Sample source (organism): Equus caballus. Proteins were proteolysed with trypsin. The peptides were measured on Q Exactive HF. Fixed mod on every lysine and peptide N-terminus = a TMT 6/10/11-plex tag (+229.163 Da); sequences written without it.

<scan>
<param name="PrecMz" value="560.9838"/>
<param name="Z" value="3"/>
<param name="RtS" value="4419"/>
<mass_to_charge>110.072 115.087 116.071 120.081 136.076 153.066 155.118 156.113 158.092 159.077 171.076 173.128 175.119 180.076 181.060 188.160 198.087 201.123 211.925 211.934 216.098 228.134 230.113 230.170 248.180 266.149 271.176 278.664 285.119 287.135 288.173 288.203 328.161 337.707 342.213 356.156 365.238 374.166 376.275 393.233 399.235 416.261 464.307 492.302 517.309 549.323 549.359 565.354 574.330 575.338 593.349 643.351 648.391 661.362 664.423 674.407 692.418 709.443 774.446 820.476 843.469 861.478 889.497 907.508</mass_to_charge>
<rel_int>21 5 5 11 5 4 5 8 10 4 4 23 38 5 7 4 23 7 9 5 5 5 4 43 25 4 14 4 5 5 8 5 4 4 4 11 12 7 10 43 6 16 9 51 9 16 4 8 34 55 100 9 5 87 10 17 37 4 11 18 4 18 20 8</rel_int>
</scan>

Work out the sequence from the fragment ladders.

Charge 3+ and m/z 560.9838 put the neutral mass of the precursor at 1679.930 Da.

Starting from water plus a proton (19.018), the y series reads from the C-terminus:
y1 175.119: +156.101 = R
y2 288.203: +113.084 = L/I
y? 416.261: +128.058 = a gap consistent with Q, or A + G
y? 517.309: +101.048 = T
y? 574.330: +57.021 = G
y? 661.362: +87.032 = S
y? 774.446: +113.084 = L/I
y? 861.478: +87.032 = S
Delta (MH+ - last y): 819.46 = an unread stretch

Starting from a proton (1.007), the b series reads from the N-terminus:
b1 393.233: +392.226 = Y with the terminal +229.16
b2 492.302: +99.069 = V
b3 593.349: +101.047 = T
b4 692.418: +99.069 = V
b5 820.476: +128.058 = Q
b6 907.508: +87.032 = S

From these steps alone: YVTVQSLSGT[128.058 Da]LR. I and L are not distinguished.

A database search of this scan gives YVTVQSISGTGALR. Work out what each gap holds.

Gap 128.058 -> GA (128.059)
The whole peptide comes to 1679.941 Da, against 1679.930 measured.

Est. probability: 99%
Ions assigned:
| m/z | ion |
|---|---|
| 593.35 | b3 |
| 661.36 | y7 |
| 575.34 | b3-H2O |
| 492.30 | b2 |
| 230.17 | tag ion |
| 393.23 | b1 |
| 175.12 | y1 |
| 692.42 | b4 |
| 574.33 | y6 |
| 173.13 | internal VT-CO |
| 198.09 | internal QS-H2O |
| 889.50 | b6-H2O |
| 861.48 | y9 |
| 820.48 | b5 |
| 674.41 | b4-H2O |
| 416.26 | y4 |
| 271.18 | y2-NH3 |
| 365.24 | a1 |
| 774.45 | y8 |
| 158.09 | y1-NH3 |
| 664.42 | a4 |
| 643.35 | y7-H2O |
| 464.31 | a2 |
| 517.31 | y5 |
| 907.51 | b6 |
| 565.35 | a3 |
| 201.12 | internal VT |
| 399.24 | y4-NH3 |
| 216.10 | internal QS |
| 288.20 | y2 |
| 228.13 | internal VQ |
| 136.08 | imm Y |
| 287.14 | internal GTGA |
| 230.11 | internal TGA |
| 159.08 | internal GT |
| 843.47 | y9-H2O |
| 278.66 | y6-H2O²⁺ |
| 342.21 | y3-NH3 |